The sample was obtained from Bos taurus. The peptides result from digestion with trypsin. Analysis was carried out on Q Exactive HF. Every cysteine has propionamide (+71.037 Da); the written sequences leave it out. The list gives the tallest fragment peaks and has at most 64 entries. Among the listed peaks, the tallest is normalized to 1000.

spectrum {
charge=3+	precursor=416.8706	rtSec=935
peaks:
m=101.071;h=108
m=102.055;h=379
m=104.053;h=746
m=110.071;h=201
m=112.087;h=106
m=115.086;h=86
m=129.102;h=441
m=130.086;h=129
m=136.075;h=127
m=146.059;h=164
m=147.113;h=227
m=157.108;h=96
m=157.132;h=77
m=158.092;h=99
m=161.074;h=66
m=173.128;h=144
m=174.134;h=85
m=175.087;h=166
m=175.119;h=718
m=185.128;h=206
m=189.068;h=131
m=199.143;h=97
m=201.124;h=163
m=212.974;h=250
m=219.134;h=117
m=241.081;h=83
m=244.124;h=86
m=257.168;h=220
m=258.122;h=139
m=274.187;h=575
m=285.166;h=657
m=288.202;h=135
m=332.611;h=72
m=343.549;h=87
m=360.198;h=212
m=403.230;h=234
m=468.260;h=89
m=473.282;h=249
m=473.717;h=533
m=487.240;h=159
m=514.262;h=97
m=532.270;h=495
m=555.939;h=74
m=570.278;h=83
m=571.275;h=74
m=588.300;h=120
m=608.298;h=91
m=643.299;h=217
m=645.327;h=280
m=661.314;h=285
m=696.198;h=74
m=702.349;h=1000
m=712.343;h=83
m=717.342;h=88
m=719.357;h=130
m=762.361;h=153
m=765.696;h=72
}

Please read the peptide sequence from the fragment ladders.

A precursor at m/z 416.8706 with charge 3+ means a neutral mass of 1247.590 Da.

y-ion ladder, read starting at the C-terminus, from H2O plus a proton (19.018):
y1 175.119: +156.101 = R
y2 274.187: +99.068 = V
y3 403.230: +129.043 = E
y4 532.270: +129.040 = E
y5 661.314: +129.044 = E
y6 762.361: +101.047 = T
How far from the last y ion to MH+? 486.24 = an unresolved gap

b series from the N-terminal end, starting value H+ (1.007):
b2 285.166: +284.159 = a gap that could be Q + R
b(n) 487.240: +202.074 = a gap that could be A + M, or D + S

That gives {284.159}{202.074}TEEEVR; these steps do not settle the rest.

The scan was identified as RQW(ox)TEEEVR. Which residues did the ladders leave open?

284.159 = RQ (calculated 284.160)
202.074 = W(ox) (calculated 202.074)
Its calculated mass is 1247.589 Da, and the precursor gives 1247.590.

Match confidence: probable, 90%
Peak assignments: 101.071: imm(Q) | 102.055: imm(E) | 112.087: imm(R-NH3) | 157.108: y1-H2O | 158.092: y1-NH3 | 175.119: y1 | 244.124: b3^2 | 257.168: a2 | 258.122: y4-NH3^2 | 274.187: y2 | 285.166: b2 | 403.230: y3 | 473.717: y7-H2O^2 | 487.240: b3 | 514.262: y4-H2O | 532.270: y4 | 570.278: b4-H2O | 643.299: y5-H2O | 661.314: y5 | 762.361: y6